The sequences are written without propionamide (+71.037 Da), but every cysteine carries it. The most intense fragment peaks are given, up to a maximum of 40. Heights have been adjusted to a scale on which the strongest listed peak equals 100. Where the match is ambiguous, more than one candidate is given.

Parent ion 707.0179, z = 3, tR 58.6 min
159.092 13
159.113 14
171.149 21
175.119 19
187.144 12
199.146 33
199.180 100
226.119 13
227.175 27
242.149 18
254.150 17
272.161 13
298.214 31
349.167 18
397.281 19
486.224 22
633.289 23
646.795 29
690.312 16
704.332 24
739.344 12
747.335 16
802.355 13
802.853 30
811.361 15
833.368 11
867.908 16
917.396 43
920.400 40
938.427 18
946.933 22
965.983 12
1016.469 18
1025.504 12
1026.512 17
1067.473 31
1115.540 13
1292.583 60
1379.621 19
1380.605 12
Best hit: IIGTLQNSPQFSEAFHCR
How sure: 99%
Modifications: only the fixed ones | Formula: C93H143N27O28S | Monoisotopic mass: 2118.0317 Da | Source protein: Neprilysin (MME, E1BPL8) | Taxon: Bos taurus | Observed mass: 2118.032 Da | Residues the ladder does not order: G3-T4, P9-Q10
Peak identities:
* 199.180 = a2
* 1292.583 = y10
* 920.400 = y7
* 1067.473 = y8
* 802.853 = y13-NH3(2+)
* 646.795 = y10(2+)
* 227.175 = b2
* 704.332 = y5
* 633.289 = y4
* 486.224 = y3
* 946.933 = y16(2+)
* 175.119 = y1
* 1379.621 = y11
* 242.149 = LQ internal
* 349.167 = y2
* 938.427 = y16-NH3(2+)
* 254.150 = IGT-H2O internal
* 690.312 = y11(2+)
* 867.908 = y14(2+)
* 747.335 = y12(2+)
* 811.361 = y13(2+)
* 272.161 = IGT internal
* 226.119 = PQ internal
* 802.355 = y13-H2O(2+)
* 833.368 = y6

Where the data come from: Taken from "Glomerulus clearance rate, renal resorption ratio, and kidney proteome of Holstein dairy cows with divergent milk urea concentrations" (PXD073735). Species sampled: Bos taurus. Experimental condition: strain: German Holstein; material: kidney cortex and medulla; medium: total mixed ration, 15% crude protein. Peptides were produced with trypsin as the protease. The instrument was Q Exactive HF.